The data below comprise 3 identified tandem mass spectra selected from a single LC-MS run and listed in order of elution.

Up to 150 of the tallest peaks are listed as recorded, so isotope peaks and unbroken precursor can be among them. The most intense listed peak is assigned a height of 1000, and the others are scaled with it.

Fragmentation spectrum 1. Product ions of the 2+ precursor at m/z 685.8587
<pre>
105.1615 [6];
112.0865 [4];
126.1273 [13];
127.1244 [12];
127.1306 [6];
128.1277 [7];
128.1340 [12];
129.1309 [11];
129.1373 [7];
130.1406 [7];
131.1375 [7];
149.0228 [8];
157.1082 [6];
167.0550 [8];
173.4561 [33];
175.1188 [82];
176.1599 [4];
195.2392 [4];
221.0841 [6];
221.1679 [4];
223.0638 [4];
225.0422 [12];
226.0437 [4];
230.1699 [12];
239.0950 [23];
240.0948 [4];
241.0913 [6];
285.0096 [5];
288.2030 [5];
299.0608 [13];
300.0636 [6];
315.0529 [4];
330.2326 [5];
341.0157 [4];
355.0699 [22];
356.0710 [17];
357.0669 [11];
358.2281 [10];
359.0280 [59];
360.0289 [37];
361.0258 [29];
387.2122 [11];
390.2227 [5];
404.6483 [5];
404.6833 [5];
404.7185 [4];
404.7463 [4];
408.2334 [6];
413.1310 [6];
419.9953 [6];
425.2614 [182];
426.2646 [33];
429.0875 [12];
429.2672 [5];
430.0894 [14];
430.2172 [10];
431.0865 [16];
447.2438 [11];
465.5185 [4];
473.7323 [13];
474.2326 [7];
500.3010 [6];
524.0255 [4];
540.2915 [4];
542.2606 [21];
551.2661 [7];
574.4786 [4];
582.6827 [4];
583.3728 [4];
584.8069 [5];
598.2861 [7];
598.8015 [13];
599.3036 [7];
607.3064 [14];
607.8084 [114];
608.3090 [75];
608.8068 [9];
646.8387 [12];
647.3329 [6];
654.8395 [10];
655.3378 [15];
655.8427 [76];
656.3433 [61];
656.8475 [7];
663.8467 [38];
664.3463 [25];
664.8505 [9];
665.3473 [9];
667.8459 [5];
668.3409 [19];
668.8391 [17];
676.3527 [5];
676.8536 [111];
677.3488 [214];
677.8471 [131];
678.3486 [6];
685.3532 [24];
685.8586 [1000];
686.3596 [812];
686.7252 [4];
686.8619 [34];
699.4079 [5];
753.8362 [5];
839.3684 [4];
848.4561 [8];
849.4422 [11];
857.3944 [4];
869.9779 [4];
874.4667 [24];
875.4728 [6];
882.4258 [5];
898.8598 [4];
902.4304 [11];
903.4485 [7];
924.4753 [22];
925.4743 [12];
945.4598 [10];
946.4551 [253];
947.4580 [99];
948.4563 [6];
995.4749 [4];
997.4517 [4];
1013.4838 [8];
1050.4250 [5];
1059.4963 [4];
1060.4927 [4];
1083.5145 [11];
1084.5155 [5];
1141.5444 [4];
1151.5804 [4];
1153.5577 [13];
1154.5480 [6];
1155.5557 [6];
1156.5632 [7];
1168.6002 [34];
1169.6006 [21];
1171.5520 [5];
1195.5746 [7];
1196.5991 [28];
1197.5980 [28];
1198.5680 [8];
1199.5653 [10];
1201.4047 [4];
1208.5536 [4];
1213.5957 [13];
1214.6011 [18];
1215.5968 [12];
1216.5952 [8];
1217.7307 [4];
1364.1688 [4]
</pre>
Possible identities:
1. [TMT6plex]-QAAAHTDHLR with a sodium ion in place of a proton (+21.982 Da) (unlocalised) | 90%
Protein match: MICOS complex subunit MIC60 (IMMT, Q16891)
Precursor neutral mass: 1369.703 Da
Peak annotations: parent 2+ = 685.8586; parent 2+ M+1 = 686.3596; b7 = 946.4551; parent-NH3 2+ = 677.3488; y3 = 425.2614; parent-NH3 2+ M+1 = 677.8471; parent-H2O 2+ = 676.8536; b7 M+1 = 947.4580; y1 = 175.1188; a9 = 1168.6002; parent 2+ M+2 = 686.8619; y3 M+1 = 426.2646; b9 M+1 = 1197.5980; b9 = 1196.5991; a9 M+1 = 1169.6006; b8 2+ = 542.2606; b9 2+ = 598.8015; b7 2+ = 473.7323; reporter ion = 126.1273; tag ion = 230.1699; reporter ion = 127.1244; reporter ion = 128.1340; b8 = 1083.5145; reporter ion = 129.1309; b1 = 358.2281; y9 = 1013.4838; reporter ion = 128.1277; b9 2+ M+1 = 599.3036; reporter ion = 129.1373; reporter ion = 130.1406; b7 2+ M+1 = 474.2326; reporter ion = 131.1375; reporter ion = 127.1306; y1-H2O = 157.1082; y3-NH3 = 408.2334; parent-NH3 2+ M+2 = 678.3486; b3 = 500.3010; b7 M+2 = 948.4563; a1 = 330.2326; y2 = 288.2030; b8 M+1 = 1084.5155; b2 = 429.2672; imm. R-NH3 = 112.0865; y9-H2O = 995.4749

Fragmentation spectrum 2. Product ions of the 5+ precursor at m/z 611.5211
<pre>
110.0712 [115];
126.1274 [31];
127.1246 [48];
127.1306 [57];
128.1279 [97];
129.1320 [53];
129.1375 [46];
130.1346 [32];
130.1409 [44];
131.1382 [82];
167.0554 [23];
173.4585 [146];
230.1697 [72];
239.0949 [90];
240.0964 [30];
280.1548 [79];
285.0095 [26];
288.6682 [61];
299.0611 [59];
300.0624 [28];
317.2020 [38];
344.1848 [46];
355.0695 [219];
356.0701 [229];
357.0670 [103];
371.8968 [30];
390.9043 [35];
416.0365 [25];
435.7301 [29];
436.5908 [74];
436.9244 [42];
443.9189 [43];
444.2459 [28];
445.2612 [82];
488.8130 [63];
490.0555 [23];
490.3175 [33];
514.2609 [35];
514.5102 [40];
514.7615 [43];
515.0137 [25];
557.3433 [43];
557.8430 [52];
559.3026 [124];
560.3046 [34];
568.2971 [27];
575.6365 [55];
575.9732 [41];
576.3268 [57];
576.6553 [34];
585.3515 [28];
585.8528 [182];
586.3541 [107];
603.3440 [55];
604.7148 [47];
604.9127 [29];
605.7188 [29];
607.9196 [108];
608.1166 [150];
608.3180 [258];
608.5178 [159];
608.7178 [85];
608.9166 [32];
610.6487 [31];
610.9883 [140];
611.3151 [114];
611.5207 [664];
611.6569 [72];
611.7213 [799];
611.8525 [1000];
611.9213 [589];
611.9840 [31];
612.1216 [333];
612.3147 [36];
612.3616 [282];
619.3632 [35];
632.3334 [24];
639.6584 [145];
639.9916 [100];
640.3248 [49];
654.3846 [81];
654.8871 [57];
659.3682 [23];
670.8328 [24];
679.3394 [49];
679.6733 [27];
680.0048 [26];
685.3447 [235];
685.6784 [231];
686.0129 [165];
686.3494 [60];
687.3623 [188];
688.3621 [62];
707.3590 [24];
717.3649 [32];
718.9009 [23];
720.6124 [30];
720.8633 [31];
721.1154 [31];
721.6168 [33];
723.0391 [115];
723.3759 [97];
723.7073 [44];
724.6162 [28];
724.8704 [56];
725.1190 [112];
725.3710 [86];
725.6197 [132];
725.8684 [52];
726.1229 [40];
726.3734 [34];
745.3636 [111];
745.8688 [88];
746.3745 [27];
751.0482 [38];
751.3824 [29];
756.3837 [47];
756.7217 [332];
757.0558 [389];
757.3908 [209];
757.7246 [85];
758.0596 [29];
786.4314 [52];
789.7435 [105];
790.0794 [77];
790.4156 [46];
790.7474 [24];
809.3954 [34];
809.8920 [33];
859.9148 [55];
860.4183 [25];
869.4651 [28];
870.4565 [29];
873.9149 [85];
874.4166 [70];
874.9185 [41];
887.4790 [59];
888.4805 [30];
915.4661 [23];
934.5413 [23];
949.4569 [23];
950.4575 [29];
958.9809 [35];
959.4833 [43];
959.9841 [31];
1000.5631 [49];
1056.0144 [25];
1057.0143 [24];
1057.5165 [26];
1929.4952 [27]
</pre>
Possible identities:
1. [TMT6plex]-SQNQVTIHSQDQEHGHK[TMT6plex]ENK[TMT6plex] + a sodium ion in place of a proton (+21.982 Da) (site open) | 90%
Protein match: Semenogelin-2 (SEMG2, Q02383)
Precursor neutral mass: 3052.569 Da
Peak annotations: parent 5+ M+1 = 611.7213; parent 5+ = 611.5207; parent 5+ M+2 = 611.9213; y15 3+ M+1 = 757.0558; parent 5+ M+3 = 612.1216; y15 3+ = 756.7217; parent-NH3 5+ M+1 = 608.3180; y13 3+ = 685.3447; y13 3+ M+1 = 685.6784; y15 3+ M+2 = 757.3908; b4 = 687.3623; y6 2+ = 585.8528; y13 3+ M+2 = 686.0129; parent-NH3 5+ M+2 = 608.5178; parent-NH3 5+ = 608.1166; y12 3+ = 639.6584; b3 = 559.3026; y14 3+ = 723.0391; imm. H = 110.0712; b11 2+ = 745.3636; parent-H2O 5+ = 607.9196; y6 2+ M+1 = 586.3541; y16 3+ = 789.7435; y12 3+ M+1 = 639.9916; y14 3+ M+1 = 723.3759; reporter ion = 128.1279; b11 2+ M+1 = 745.8688; y15 3+ M+3 = 757.7246; b13 2+ = 873.9149; parent-NH3 5+ M+3 = 608.7178; reporter ion = 131.1382; b2 = 445.2612; y7 2+ = 654.3846; y16 3+ M+1 = 790.0794; y7 3+ = 436.5908; tag ion = 230.1697; b13 2+ M+1 = 874.4166; y4 2+ = 488.8130; b4 M+1 = 688.3621; y13 3+ M+3 = 686.3494; b6 = 887.4790; y7 2+ M+1 = 654.8871; reporter ion = 127.1306; reporter ion = 129.1320; y5 2+ M+1 = 557.8430; b5 = 786.4314; b7 = 1000.5631; y12 3+ M+2 = 640.3248; reporter ion = 127.1246; y16 3+ M+2 = 790.4156; reporter ion = 129.1375; reporter ion = 130.1409; y14 3+ M+2 = 723.7073; y5 2+ = 557.3433; y12 2+ M+1 = 959.4833; y7 3+ M+1 = 436.9244; b13 2+ M+2 = 874.9185; b1 = 317.2020; y12 2+ = 958.9809; y3 = 619.3632; y6 3+ = 390.9043; b3 M+1 = 560.3046; b12 2+ = 809.3954; y2 = 490.3175; b12 2+ M+1 = 809.8920; reporter ion = 130.1346; y12 2+ M+2 = 959.9841; reporter ion = 126.1274; y5 3+ = 371.8968; b6 M+1 = 888.4805; b6-H2O = 869.4651; b11 2+ M+2 = 746.3745; y16 3+ M+3 = 790.7474; a4 = 659.3682; y8 2+ = 718.9009; y11 2+ = 915.4661

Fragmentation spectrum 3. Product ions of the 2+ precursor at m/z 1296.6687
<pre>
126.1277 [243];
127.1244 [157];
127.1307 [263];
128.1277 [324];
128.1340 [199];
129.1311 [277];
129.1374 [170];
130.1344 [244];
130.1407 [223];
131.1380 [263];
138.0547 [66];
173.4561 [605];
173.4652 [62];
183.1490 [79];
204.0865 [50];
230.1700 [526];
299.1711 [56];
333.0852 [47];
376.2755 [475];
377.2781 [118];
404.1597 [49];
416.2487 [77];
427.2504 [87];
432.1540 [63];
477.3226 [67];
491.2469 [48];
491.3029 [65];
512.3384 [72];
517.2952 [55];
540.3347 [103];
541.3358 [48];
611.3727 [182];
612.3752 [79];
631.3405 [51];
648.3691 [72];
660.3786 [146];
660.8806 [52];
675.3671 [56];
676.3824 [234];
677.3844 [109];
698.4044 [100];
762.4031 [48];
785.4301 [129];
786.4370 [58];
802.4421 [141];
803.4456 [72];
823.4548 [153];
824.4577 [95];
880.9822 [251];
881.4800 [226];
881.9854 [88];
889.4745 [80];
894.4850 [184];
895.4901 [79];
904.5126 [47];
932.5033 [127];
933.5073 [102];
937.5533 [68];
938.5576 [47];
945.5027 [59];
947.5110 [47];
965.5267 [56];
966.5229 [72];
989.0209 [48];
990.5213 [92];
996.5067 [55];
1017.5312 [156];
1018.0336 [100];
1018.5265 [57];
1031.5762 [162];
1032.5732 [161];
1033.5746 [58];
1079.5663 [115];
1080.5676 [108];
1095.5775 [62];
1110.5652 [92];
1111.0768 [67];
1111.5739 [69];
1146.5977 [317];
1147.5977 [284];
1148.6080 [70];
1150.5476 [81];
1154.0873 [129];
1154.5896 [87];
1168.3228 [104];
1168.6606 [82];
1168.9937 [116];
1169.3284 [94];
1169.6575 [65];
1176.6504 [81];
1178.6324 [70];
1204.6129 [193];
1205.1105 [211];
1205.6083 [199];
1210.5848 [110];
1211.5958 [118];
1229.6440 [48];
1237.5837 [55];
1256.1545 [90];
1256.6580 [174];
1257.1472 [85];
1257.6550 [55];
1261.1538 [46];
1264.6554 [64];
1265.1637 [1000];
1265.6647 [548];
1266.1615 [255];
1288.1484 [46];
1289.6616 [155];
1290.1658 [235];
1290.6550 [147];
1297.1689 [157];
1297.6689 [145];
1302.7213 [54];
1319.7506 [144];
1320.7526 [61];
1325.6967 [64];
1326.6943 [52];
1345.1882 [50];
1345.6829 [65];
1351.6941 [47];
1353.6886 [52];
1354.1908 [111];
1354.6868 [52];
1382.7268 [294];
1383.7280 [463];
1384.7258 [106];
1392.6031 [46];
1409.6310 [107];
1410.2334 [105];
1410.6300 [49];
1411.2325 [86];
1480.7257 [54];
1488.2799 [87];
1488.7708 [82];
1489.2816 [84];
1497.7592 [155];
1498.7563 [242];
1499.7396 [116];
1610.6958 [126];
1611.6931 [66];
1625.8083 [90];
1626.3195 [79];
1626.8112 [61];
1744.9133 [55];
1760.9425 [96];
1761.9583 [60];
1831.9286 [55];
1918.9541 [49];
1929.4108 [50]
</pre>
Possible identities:
1. [TMT6plex]-M[Oxidation]NLASSFVN[Deamidated]GFVNAAFGQDK[TMT6plex] | 99%
Formula: C110[13C]8H180N26[15N]2O35S
Precursor mass error: +5.1 ppm
Protein match: 26S proteasome non-ATPase regulatory subunit 2 (PSMD2, Q13200)
Precursor neutral mass: 2591.323 Da
Order not fixed by the main ion series: M1-N2, L3-A4, S6-F7, G17-Q18
Peak annotations: tag ion = 230.1700; y1 = 376.2755; y11 M+1 = 1383.7280; reporter ion = 128.1277; b9-CH4SO = 1146.5977; y11 = 1382.7268; b9-CH4SO M+1 = 1147.5977; reporter ion = 129.1311; reporter ion = 127.1307; reporter ion = 131.1380; reporter ion = 130.1344; reporter ion = 126.1277; y12 M+1 = 1498.7563; y4 = 676.3824; reporter ion = 130.1407; reporter ion = 128.1340; y6 = 894.4850; b4-CH4SO = 611.3727; reporter ion = 129.1374; b8-CH4SO = 1031.5762; b8-CH4SO M+1 = 1032.5732; reporter ion = 127.1244; y12 = 1497.7592; y5 = 823.4548; b6-CH4SO = 785.4301; b7-CH4SO = 932.5033; b9 M+1 = 1211.5958; y1 M+1 = 377.2781; y8 = 1079.5663; b9 = 1210.5848; y4 M+1 = 677.3844; y8 M+1 = 1080.5676; y11 M+2 = 1384.7258; b3-CH4SO = 540.3347; b7-CH4SO M+1 = 933.5073; b5-CH4SO = 698.4044; y5 M+1 = 824.4577; b2-CH4SO = 427.2504; y6 M+1 = 895.4901; b4-CH4SO M+1 = 612.3752; b9-CH4SO M+2 = 1148.6080; y9 = 1178.6324; y2 = 491.3029; y10 = 1325.6967; parent-CH4SO 2+ = 1264.6554; b8 = 1095.5775; b6-CH4SO M+1 = 786.4370; b8-CH4SO M+2 = 1033.5746; internal NLA = 299.1711; b4 = 675.3671; y7 = 965.5267; b7 = 996.5067; y12-NH3 = 1480.7257; y10 M+1 = 1326.6943; b3-CH4SO M+1 = 541.3358; b5 = 762.4031; b2 = 491.2469; y7-H2O = 947.5110; parent-NH3 2+ = 1288.1484

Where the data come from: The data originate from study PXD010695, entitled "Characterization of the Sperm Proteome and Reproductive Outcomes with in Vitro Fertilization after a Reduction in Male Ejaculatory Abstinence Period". This sample is of Homo sapiens origin. Sample conditions: material: sperm from semen; clinical group: normal. Protease for the digest: trypsin. Fragmentation: HCD; instrument: Orbitrap Fusion.